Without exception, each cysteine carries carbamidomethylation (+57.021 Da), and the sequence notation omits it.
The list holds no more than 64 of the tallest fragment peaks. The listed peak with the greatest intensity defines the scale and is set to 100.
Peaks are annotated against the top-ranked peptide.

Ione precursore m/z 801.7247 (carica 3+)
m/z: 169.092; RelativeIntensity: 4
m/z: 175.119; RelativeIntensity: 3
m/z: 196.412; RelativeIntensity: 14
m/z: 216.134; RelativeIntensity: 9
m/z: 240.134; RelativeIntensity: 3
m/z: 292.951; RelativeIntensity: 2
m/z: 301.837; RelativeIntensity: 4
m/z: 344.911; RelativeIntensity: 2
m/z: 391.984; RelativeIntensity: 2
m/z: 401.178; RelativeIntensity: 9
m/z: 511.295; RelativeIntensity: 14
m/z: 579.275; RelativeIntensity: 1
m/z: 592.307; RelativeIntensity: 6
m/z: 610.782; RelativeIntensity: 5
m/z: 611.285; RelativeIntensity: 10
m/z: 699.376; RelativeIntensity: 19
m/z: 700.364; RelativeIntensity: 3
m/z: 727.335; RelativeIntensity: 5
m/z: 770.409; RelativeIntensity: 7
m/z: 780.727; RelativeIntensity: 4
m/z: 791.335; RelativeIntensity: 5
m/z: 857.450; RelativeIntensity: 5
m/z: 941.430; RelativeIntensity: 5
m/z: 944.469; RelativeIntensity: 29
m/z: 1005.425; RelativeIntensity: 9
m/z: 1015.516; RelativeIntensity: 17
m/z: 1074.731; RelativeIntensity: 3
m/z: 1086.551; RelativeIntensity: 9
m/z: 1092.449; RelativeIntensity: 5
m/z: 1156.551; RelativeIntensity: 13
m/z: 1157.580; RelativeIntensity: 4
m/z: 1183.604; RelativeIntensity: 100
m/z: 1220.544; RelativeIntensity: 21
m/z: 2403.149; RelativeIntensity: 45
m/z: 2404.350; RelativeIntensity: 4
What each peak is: 175.119 is y1 +R, 511.295 is y5, 699.376 is y7 +ST, 770.409 is y8 +A, 857.450 is y9 +S, 944.469 is y10 +S, 1015.516 is y11 +A, 1086.551 is y12 +A, 1183.604 is y13 +P, 592.307 is y13²⁺, 401.178 is b3 +RED, 791.335 is b6 +KM[Oxidation]D, 1005.425 is b8 +VD, 1092.449 is b9 +S, 1220.544 is b10 +K, 610.782 is b10²⁺, 727.335 is b6-CH4SO, 941.430 is b8-CH4SO, 1156.551 is b10-CH4SO, 2403.149 is parent, 216.134 is internal SK, 240.134 is internal PAA
Best hit: REDKM[Oxidation]DVDSKPAASSASTPAPAR
Estimated probability: 99%
Mods: oxidation on M5; Molecular formula: C97H163N31O38S; Calculated mass: 2402.1496 Da; Error: +1.1 ppm; Matched intensity: 86%; Bond coverage: 13 of 22; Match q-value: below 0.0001; Neutral mass: 2402.152 Da; Order taken from the database: R1-D3, K4-D6, V7-D8, S17-T18, P19-A22

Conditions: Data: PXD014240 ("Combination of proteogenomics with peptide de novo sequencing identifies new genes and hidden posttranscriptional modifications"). The sample under study is from Sordaria macrospora. Digestion of the proteins employed trypsin.